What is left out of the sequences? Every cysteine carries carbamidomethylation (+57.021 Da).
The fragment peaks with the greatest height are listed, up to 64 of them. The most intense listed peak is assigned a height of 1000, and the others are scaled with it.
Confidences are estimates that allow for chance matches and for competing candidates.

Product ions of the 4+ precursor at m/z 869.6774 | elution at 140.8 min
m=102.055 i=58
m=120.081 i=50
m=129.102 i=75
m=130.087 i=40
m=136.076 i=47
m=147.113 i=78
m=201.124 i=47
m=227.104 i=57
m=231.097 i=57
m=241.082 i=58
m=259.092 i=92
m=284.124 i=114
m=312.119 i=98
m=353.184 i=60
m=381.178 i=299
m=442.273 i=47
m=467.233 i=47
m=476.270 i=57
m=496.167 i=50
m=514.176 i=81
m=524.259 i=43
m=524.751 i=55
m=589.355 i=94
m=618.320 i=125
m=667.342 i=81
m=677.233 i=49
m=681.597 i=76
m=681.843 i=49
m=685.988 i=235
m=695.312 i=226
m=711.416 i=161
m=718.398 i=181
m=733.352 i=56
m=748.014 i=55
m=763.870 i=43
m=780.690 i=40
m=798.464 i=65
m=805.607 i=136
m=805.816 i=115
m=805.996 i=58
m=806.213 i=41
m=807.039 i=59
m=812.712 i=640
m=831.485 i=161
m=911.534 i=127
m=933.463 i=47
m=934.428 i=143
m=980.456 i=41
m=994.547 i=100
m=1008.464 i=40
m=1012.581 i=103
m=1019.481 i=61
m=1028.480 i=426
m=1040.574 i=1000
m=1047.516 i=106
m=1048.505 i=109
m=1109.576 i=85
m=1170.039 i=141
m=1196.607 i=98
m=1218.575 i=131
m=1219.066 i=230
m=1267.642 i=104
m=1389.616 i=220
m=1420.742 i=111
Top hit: VNRLLDSLEPPGEPGPSTNIPEN[Deamidated]DTVDGREEK
How sure: 90%
Other contenders: none close
PTMs: deamidation on N23; Molecular formula: C146H235N41O57; Monoisotopic mass: 3474.6751 Da; Protein: Protein TFG (TFG, Q92734); Precursor neutral mass: 3474.680 Da; Residues the ladder does not order: V1-D6, S7-L8, G12-E13, P14-I20, P21-N23, T25-V26, G28-E31
Matched peaks:
y1 147.113
y5 618.320
y6 733.352
y8 933.463
y8²⁺ 467.233
y9²⁺ 524.751
y12 1389.616
y12²⁺ 695.312
y19²⁺ 1028.480
y19³⁺ 685.988
y21³⁺ 748.014
y22²⁺ 1170.039
y23²⁺ 1218.575
y23³⁺ 812.712
b6 711.416
b8 911.534
b9 1040.574
b13 1420.742
y1-H2O 129.102
y1-NH3 130.087
y19-H2O²⁺ 1019.481
a9 1012.581
int SL 201.124
int EP 227.104
int EE-CO 231.097
int EE-H2O 241.082
int EE 259.092
int PGE 284.124
int EPPG 381.178
immonium E 102.055
y23²⁺ iso1 1219.066

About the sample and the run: Taxon: Homo sapiens. Cleavage enzyme: trypsin. Precursor fragmentation: HCD.